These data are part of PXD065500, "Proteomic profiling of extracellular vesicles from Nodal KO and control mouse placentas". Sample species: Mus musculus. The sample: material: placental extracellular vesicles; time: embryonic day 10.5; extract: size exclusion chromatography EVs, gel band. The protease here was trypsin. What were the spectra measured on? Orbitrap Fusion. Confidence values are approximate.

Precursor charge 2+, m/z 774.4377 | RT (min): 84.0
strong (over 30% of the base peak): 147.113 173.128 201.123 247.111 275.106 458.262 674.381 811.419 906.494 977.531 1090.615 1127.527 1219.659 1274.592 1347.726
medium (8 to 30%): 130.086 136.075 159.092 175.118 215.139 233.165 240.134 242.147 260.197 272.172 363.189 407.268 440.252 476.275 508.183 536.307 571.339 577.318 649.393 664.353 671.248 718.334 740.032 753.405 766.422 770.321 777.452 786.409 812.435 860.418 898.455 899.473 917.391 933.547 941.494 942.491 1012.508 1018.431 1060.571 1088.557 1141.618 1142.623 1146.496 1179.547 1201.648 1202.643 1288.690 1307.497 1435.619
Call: TVKELAEQLEFIK (0.99)
Modifications: none
Molecular formula: C71H118N16O22
Theoretical neutral mass: 1546.8607 Da
Precursor mass error: +0.1 ppm
Bond coverage: 11 of 12
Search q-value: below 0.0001
Order not shown by the fragments: T1-V2
Identified fragments: 130.086 = y_1-NH3 | 147.113 = y_1 | 173.128 = a_2 | 201.123 = b_2 | 242.147 = QL internal | 260.197 = y_2 | 407.268 = y_3 | 440.252 = b_4-H2O | 458.262 = b_4 | 536.307 = y_4 | 571.339 = b_5 | 649.393 = y_5 | 674.381 = y_11^2 | 777.452 = y_6 | 899.473 = b_8 | 906.494 = y_7 | 977.531 = y_8 | 1090.615 = y_9 | 1141.618 = b_10 | 1142.623 = b_10 iso1 | 1201.648 = y_10-H2O | 1202.643 = y_10-NH3 | 1219.659 = y_10 | 1288.690 = b_11